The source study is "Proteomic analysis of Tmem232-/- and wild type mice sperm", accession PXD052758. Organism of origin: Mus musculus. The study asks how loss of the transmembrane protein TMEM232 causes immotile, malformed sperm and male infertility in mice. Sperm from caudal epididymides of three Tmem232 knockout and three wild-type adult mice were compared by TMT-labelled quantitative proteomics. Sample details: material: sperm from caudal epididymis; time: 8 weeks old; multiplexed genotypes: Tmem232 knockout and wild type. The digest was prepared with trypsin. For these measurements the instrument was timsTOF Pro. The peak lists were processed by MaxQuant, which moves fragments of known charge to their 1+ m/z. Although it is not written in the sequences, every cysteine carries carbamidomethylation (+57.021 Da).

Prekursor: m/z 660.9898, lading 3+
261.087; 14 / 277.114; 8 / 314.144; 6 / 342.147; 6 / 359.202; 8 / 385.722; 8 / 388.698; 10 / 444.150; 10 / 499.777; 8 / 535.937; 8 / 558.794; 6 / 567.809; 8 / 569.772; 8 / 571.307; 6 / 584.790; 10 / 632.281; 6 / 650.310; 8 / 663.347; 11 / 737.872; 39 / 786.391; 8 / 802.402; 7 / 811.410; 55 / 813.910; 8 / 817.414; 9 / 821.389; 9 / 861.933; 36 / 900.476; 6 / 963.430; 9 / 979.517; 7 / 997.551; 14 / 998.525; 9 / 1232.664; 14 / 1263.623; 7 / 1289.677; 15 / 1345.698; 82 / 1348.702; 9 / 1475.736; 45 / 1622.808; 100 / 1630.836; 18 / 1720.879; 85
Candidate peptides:
* EMVFEGGPHPWILEPSR (99%)
Source protein: Nuclear pore membrane glycoprotein 210-like (Nup210l, Q9D2F7) | Residues: 668-684 | Taxon: Mus musculus | Precursor neutral mass: 1979.948 Da | Order taken from the database: E1-M2, G6-P8, W11-E14, P15-R17
Fragment annotation: 261.087 b2, 342.147 b3-18, 359.202 y3, 558.794 y9-18^2, 567.809 y9^2, 737.872 y13^2, 802.402 y14-18^2, 811.410 y14^2, 900.476 y7, 979.517 y8-18, 997.551 y8, 1345.698 y12, 1475.736 b13-18, 1720.879 y15